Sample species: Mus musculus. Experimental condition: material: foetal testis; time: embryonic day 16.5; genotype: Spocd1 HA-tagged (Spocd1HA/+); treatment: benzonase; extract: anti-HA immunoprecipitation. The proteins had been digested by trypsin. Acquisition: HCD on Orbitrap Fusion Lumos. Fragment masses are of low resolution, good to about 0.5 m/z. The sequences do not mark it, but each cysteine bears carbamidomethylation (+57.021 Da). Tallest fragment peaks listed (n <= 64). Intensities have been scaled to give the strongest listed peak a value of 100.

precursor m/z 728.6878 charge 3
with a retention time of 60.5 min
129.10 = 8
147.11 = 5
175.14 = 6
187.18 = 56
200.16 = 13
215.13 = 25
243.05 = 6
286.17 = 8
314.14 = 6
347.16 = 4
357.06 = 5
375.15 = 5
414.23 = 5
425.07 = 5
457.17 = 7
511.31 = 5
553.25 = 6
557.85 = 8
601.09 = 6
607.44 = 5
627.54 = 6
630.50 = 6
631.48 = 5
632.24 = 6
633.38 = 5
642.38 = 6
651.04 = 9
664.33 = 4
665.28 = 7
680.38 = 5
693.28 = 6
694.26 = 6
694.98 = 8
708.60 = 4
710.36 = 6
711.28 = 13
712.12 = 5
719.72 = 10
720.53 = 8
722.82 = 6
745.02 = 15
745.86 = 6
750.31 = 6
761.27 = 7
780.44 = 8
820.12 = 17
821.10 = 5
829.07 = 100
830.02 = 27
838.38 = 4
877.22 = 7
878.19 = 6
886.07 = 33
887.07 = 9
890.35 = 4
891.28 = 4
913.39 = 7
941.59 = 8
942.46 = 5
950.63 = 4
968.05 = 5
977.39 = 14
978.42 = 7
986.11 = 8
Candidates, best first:
1. TLAQNPATSSVHSEEGAESIR, probability 99%
PTMs: none
Formula: C89H146N28O36
Calculated mass: 2183.0455 Da
Mass error: -1.8 ppm
Explained intensity: 50%
Bonds covered: 13 of 20
Neutral mass: 2183.042 Da
Order not fixed by the main ion series: T1-L2, P6-A7, T8-S9, S10-V11, G16-E18, S19-I20
Fragment matches: y1 = 175.14, a2 = 187.18, b2 = 215.13, b3 = 286.17, y3 = 375.15, b4 = 414.23, y10^2+ = 557.85, y6 = 632.24, y12^2+ = 651.04, y14^2+ = 745.02, y7 = 761.27, y16-H2O^2+ = 820.12, y16^2+ = 829.07, y17^2+ = 886.07, y8 = 890.35, y9 = 977.39, y9 M+1 = 978.42